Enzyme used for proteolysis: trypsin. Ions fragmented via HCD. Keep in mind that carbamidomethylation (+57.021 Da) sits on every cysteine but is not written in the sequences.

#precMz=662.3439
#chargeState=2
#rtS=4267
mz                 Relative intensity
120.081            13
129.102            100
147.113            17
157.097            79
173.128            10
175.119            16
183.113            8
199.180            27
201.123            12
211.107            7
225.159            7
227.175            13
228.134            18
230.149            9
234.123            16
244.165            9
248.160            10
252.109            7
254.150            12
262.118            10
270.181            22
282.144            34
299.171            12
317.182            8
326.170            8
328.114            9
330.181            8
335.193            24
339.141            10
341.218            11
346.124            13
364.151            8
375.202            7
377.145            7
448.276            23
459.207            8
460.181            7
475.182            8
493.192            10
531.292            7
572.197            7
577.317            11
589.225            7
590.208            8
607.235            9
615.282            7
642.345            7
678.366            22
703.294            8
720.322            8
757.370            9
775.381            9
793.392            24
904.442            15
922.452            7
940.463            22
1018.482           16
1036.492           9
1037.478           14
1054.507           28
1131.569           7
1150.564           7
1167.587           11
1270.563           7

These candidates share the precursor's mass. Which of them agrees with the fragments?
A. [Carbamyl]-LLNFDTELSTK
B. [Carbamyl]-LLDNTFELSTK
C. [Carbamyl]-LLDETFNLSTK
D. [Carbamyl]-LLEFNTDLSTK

A
In terms of matched b and y ions, the counts are 13 for A, 9 for B, 8 for C and 8 for D.

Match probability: 99%
Fragment matches:
147.113  y1
248.160  y2
335.193  y3
448.276  y4
577.317  y5
678.366  y6
793.392  y7
940.463  y8
1054.507  y9
1167.587  y10
157.097  b1
270.181  b2
531.292  b4
230.149  y2-H2O
317.182  y3-H2O
775.381  y7-H2O
922.452  y8-H2O
1036.492  y9-H2O
1037.478  y9-NH3
1150.564  y10-NH3
129.102  a1
173.128  internal LS-CO
183.113  internal LS-H2O
201.123  internal LS
228.134  internal LN
234.123  internal NF-CO
262.118  internal NF
328.114  internal DTE-H2O
346.124  internal DTE
364.151  internal FDT
375.202  internal LNF
377.145  internal NFD
459.207  internal DTEL
493.192  internal FDTE
120.081  Imm-F